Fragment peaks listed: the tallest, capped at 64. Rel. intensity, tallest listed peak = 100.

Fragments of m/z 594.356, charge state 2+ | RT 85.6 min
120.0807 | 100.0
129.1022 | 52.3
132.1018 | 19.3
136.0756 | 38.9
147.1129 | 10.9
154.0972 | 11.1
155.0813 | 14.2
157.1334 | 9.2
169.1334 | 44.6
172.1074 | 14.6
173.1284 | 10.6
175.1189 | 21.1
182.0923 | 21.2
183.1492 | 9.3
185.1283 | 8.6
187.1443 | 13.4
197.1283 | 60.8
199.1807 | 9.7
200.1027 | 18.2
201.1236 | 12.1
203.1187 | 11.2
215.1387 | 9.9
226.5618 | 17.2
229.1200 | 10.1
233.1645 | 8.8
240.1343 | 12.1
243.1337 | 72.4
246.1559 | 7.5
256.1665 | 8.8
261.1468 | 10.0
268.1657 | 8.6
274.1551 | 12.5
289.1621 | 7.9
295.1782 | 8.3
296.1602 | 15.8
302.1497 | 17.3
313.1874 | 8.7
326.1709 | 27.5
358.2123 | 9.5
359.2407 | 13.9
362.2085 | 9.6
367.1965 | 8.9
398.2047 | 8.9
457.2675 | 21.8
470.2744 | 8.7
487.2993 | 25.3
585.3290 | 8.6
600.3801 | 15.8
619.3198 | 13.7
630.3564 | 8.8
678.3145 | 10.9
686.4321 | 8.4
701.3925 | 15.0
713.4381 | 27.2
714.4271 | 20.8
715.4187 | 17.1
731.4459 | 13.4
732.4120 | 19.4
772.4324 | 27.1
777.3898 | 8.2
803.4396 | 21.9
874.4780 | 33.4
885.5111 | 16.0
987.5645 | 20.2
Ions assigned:
F immonium	120.0807
y2-H2O	243.1337
internal-PVE	326.1709
b6-H2O	713.4381
y4	457.2675
b6-NH3	714.4271
y1	132.1018
b6	731.4459
b2-NH3	240.1343
y2	261.1468
internal-TIF	362.2085
b3	358.2123
Likeliest peptide: QKTIFIPVEL (tentative, 60%) / something else (tentative, 40%)

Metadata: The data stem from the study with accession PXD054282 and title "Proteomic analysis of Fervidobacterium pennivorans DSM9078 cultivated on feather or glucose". Organism(s): Fervidobacterium pennivorans DSM 9078. Conditions of this sample: strain: DSM 9078; genome: CP003260. Proteins were proteolysed with trypsin. Tandem mass spectra were obtained on Orbitrap Exploris 480.